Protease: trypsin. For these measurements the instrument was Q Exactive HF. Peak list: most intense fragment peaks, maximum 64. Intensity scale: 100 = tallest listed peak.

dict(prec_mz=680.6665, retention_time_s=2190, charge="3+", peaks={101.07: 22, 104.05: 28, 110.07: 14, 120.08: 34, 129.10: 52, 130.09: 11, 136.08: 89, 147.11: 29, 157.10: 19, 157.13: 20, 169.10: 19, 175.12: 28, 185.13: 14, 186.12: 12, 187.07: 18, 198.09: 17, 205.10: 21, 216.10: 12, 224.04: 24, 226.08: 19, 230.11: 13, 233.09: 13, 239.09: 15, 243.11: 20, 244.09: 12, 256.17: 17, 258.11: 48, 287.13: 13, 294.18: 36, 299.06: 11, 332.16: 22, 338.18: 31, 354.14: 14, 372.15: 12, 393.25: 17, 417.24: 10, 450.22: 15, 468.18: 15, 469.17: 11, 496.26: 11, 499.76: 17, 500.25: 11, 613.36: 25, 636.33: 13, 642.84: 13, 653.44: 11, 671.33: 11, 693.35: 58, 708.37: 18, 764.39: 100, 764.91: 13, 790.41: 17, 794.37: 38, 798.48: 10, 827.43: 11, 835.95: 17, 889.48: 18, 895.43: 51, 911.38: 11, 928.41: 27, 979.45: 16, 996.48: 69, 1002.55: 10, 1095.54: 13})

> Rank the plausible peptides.
QNQDKPAYVTMAGNEVFK (0.99)

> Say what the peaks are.
a(1) at 101.07, imm M at 104.05, imm F at 120.08, y(1)-H2O at 129.10, y(1)-NH3 at 130.09, imm Y at 136.08, y(1) at 147.11, PA internal at 169.10, TM-CO internal at 205.10, QD-CO internal at 216.10, b(2)-NH3 at 226.08, TM internal at 233.09, b(2) at 243.11, QD internal at 244.09, y(2) at 294.18, PAY internal at 332.16, b(3)-NH3 at 354.14, AGNE internal at 372.15, y(3) at 393.25, b(4)-H2O at 468.18, b(4)-NH3 at 469.17, y(5) at 636.33, y(6) at 693.35, y(7) at 764.39, y(8) at 895.43, b(8)-NH3 at 928.41, y(9)-NH3 at 979.45, y(9) at 996.48, y(10) at 1095.54
Probable second peptide in the scan: ADAIAAIMTQEQGKPVAQAK (3+), giving b(2) at 187.07, b(3) at 258.11, y(4) at 417.24, y(6) at 613.36, y(8) at 798.48